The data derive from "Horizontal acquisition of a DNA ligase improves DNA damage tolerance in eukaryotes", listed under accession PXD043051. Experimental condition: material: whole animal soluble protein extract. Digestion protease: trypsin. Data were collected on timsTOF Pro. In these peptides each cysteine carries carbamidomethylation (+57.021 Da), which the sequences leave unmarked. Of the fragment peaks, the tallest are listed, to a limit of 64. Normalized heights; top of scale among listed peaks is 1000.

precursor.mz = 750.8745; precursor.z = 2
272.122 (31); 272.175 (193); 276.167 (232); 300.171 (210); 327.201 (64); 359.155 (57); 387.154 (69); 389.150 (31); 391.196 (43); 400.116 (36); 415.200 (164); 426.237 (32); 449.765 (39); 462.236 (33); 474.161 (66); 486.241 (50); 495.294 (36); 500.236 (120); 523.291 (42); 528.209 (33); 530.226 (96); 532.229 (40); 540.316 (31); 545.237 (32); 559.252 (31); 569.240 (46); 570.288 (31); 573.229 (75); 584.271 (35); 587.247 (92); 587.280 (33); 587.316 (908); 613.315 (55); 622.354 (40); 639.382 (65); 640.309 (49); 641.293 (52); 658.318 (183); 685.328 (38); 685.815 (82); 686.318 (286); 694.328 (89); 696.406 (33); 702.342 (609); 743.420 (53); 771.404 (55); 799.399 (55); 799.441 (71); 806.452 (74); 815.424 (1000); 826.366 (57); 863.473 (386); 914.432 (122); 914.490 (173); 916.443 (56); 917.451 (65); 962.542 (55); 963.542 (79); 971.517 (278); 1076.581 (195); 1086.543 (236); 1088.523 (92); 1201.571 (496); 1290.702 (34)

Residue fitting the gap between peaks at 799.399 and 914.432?
Gap: 115.033 | Match: aspartate (D) | Residue mass: 115.027

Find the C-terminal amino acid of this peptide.
Residue: arginine (R).

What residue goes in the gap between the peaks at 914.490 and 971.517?
The spacing comes out at 57.027. That corresponds to glycine (G), residue mass 57.021.

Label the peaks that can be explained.
- 276.17: y_2 +TR
- 391.20: y_3 +D
- 587.32: y_5 +PV
- 702.34: y_6 +D
- 815.42: y_7 +I
- 914.49: y_8 +V
- 971.52: y_9 +G
- 1086.54: y_10 +D
- 1201.57: y_11 +D
- 694.33: y_12(2+) +W
- 300.17: b_2 +LW
- 415.20: b_3 +D
- 530.23: b_4 +D
- 587.25: b_5 +G
- 686.32: b_6 +V
- 799.40: b_7 +I
- 914.43: b_8 +D
- 570.29: y_5-NH3
- 685.82: y_12-NH3(2+)
- 569.24: b_5-H2O
- 272.18: a_2
- 559.25: a_5
- 658.32: a_6
- 771.40: a_7
- 272.12: int(DGV)
- 387.15: int(DDGV)
- 474.16: int(WDDG)

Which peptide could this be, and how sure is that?
LWDDGVIDPVDTR
Reliability: near certain

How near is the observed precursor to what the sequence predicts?
theoretical_mz=750.8701; error=+5.9 ppm.

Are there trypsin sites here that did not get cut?
There are none.

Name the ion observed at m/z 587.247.
Ion b_5 is the peak at m/z 587.247: the first 5 residues (LWDDG), charge 1+.

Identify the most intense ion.
m/z 815.424 is identified as y_7, representing the last 7 residues (IDPVDTR), charge 1+.